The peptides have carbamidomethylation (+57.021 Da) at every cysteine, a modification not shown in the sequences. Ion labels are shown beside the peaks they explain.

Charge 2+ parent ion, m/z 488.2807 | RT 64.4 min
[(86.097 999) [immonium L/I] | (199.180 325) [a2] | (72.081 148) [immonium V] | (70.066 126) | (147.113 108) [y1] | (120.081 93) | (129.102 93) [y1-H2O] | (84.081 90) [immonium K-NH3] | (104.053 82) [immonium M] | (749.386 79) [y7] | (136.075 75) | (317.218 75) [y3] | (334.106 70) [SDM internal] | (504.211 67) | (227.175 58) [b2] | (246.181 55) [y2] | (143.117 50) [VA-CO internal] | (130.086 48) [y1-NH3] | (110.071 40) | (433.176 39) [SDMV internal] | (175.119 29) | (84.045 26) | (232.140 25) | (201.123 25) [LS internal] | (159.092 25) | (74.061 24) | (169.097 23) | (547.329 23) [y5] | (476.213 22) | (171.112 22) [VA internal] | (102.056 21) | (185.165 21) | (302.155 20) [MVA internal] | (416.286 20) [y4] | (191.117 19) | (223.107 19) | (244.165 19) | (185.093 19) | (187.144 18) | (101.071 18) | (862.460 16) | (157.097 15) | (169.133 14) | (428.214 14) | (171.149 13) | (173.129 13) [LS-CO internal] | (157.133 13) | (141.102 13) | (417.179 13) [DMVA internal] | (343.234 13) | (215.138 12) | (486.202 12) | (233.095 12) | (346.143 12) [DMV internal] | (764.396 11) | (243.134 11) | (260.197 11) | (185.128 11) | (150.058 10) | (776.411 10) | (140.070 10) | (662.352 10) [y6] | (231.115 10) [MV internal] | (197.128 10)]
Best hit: LLSDMVAVK (firm, 99%)
Chemical formula: C43H78N10O13S; Precursor mass error: -0.2 ppm; Matched intensity: 72%; Cleavages seen: 7 of 8; Order taken from the database: none

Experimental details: Recorded for this sample: organism: human gut metagenome; material: feces. The proteins had been digested by trypsin. Which instrument? Q Exactive HF.